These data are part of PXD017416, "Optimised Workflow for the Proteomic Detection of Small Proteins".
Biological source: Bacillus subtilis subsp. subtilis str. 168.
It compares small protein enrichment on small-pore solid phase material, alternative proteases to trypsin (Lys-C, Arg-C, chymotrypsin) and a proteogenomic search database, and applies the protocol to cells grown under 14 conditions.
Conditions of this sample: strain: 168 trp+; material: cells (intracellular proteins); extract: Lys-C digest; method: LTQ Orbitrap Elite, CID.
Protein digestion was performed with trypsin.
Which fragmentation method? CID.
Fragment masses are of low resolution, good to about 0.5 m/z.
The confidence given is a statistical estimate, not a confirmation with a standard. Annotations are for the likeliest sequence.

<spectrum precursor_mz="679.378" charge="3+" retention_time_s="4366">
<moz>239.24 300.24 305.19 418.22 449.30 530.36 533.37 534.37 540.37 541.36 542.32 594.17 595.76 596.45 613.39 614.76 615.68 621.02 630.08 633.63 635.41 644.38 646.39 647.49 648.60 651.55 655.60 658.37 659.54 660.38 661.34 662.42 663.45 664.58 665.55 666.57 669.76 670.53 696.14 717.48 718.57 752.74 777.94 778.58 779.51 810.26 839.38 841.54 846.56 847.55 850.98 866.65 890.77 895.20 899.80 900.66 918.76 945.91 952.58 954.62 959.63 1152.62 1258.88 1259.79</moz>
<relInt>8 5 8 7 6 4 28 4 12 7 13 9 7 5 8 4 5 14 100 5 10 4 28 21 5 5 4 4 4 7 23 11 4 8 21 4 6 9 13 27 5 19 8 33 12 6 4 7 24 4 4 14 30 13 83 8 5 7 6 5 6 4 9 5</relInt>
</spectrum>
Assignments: 305.19: y3 +GTK, 418.22: y4 +I, 533.37: y5 +D, 646.39: y6 +I, 717.48: y7 +A, 846.56: y8 +E, 959.63: y9 +L, 1258.88: y12 +PSD, 630.08: y12²⁺, 850.98: y16²⁺, 899.80: y17²⁺ +P, 239.24: b2 +[Delta:H(2)C(2)]-IV, 449.30: b4 +PI, 665.55: b6 +SE, 778.58: b7 +I, 660.38: b12²⁺, 696.14: b13²⁺ +A, 752.74: b14²⁺ +I, 866.65: b16²⁺ +DI, 895.20: b17²⁺ +G, 621.02: y12-H2O²⁺, 890.77: y17-H2O²⁺, 530.36: b10-H2O²⁺, 651.55: b12-H2O²⁺, 534.37: y5+i, 666.57: b6+i, 718.57: y7+i, 779.51: b7+i, 847.55: y8+i, 1259.79: y12+i
Top candidate: [Delta:H(2)C(2)]-IVPISEIPSDLEAIDIGTK (leaning)
Precursor neutral mass: 2035.112 Da